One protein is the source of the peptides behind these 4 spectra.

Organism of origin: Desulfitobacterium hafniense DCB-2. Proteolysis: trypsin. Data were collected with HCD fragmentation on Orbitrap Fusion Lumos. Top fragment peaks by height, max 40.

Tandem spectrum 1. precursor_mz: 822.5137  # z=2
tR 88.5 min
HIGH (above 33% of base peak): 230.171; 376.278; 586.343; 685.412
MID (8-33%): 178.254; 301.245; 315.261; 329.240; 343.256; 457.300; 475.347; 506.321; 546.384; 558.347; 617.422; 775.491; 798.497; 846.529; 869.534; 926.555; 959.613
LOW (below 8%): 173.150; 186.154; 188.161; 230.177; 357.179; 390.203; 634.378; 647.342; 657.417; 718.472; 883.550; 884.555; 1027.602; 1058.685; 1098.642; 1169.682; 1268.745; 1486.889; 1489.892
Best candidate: (tmt)-VQEVIAGTAAVK(tmt) (prob. 99%)
Labelled peaks: 230.171 -> cleaved tag, 301.245 -> a1, 329.240 -> b1, 357.179 -> internal QEV, 376.278 -> y1, 457.300 -> b2, 475.347 -> y2, 546.384 -> y3, 558.347 -> a3, 586.343 -> b3, 617.422 -> y4, 657.417 -> a4, 685.412 -> b4, 718.472 -> y5, 775.491 -> y6, 798.497 -> b5, 846.529 -> y7, 869.534 -> b6, 926.555 -> b7, 959.613 -> y8, 1027.602 -> b8, 1058.685 -> y9, 1098.642 -> b9, 1169.682 -> b10, 1268.745 -> b11

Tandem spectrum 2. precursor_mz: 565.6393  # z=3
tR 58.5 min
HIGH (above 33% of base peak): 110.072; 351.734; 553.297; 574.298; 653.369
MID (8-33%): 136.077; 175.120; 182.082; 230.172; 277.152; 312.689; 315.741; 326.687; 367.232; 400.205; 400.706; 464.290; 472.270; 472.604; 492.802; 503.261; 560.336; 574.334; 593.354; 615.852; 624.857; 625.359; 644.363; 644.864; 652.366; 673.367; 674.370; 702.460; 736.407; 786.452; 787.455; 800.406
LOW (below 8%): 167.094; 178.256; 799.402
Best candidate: (tmt)-K(tmt)DPQGYTGHAY (prob. 99%)
Labelled peaks: 110.072 -> Imm-H, 136.077 -> Imm-Y, 182.082 -> y1, 230.172 -> cleaved tag, 351.734 -> b2^2, 464.290 -> b4^2, 492.802 -> b5^2, 574.334 -> b6^2, 615.852 -> b7-H2O^2, 624.857 -> b7^2, 625.359 -> b7^2 iso1, 644.363 -> b8-H2O^2, 653.369 -> b8^2, 702.460 -> b2

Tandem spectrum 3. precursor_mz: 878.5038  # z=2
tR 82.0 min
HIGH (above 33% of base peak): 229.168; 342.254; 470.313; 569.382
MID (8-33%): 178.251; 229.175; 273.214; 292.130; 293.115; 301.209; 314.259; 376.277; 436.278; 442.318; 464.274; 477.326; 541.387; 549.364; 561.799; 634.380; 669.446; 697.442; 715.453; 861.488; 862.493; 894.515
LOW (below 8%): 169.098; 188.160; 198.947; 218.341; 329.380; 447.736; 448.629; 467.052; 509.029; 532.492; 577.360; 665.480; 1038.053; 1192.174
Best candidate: (tmt)-AYLGIDAGSTTTK(tmt) (prob. 99%)
Labelled peaks: 273.214 -> a1, 301.209 -> b1, 376.277 -> y1, 436.278 -> a2, 464.274 -> b2, 477.326 -> y2, 549.364 -> a3, 577.360 -> b3, 634.380 -> b4, 862.493 -> b6, 894.515 -> y7

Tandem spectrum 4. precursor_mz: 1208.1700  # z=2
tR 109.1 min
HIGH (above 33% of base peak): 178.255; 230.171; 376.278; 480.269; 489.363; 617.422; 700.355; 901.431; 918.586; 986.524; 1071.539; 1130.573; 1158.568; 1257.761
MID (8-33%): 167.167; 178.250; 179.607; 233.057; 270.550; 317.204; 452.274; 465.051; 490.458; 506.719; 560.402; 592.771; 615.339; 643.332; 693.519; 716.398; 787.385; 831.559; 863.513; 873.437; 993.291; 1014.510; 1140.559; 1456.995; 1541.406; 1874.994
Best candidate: (tmt)-SYYGSNLGSPLESTIGALK(tmt) (prob. 99%)
Labelled peaks: 230.171 -> cleaved tag, 317.204 -> b1, 376.278 -> y1, 452.274 -> a2, 480.269 -> b2, 489.363 -> y2, 560.402 -> y3, 615.339 -> a3, 617.422 -> y4, 643.332 -> b3, 700.355 -> b4, 787.385 -> b5, 831.559 -> y6, 873.437 -> a6, 901.431 -> b6, 918.586 -> y7, 986.524 -> a7, 1014.510 -> b7, 1071.539 -> b8, 1130.573 -> a9, 1140.559 -> b9-H2O, 1158.568 -> b9, 1257.761 -> y10

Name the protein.
CoA-substrate-specific enzyme activase (Dhaf_2933, B8FYN3).

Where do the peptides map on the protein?
VQEVIAGTAAVK (80-91), KDPQGYTGHAY (311-321), AYLGIDAGSTTTK (320-332), SYYGSNLGSPLESTIGALK (345-363).

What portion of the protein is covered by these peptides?
4% of the protein: 53 of 1415 residues.